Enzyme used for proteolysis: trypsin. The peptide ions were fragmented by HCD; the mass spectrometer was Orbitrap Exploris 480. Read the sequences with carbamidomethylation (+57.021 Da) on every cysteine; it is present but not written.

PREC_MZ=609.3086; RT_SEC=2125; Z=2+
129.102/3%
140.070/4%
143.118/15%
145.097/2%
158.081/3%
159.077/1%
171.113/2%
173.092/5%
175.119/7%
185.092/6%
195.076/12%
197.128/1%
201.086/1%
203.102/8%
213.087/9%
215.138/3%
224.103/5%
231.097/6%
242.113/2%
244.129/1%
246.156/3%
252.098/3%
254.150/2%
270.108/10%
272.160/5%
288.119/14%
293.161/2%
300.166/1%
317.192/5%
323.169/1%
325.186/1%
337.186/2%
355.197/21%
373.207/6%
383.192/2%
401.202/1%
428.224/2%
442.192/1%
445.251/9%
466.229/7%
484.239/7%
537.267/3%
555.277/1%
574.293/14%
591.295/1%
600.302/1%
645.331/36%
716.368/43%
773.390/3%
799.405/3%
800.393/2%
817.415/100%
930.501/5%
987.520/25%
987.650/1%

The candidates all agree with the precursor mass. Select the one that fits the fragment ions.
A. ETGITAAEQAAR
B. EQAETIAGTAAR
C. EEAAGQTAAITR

A
Match counts for b and y ions: 14 for A, 4 for B and 1 for C.

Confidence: 0.99
Explained peaks: [(143.118, "internal GI-CO"), (145.097, "internal TA-CO"), (159.077, "internal TG"), (171.113, "internal GI"), (173.092, "internal TA"), (175.119, "y1"), (197.128, "internal IT-H2O"), (201.086, "internal AE"), (203.102, "a2"), (213.087, "b2-H2O"), (215.138, "internal IT"), (231.097, "b2"), (244.129, "internal TAA"), (246.156, "y2"), (254.150, "internal TGI-H2O"), (270.108, "b3-H2O"), (272.160, "internal TGI"), (288.119, "b3"), (300.166, "y3-NH3"), (317.192, "y3"), (323.169, "y6++"), (373.207, "a4"), (383.192, "b4-H2O"), (401.202, "b4"), (428.224, "y4-NH3"), (445.251, "y4"), (484.239, "b5-H2O"), (555.277, "b6-H2O"), (574.293, "y5"), (600.302, "precursor-H2O++"), (645.331, "y6"), (716.368, "y7"), (799.405, "y8-H2O"), (800.393, "y8-NH3"), (817.415, "y8"), (930.501, "y9"), (987.520, "y10")]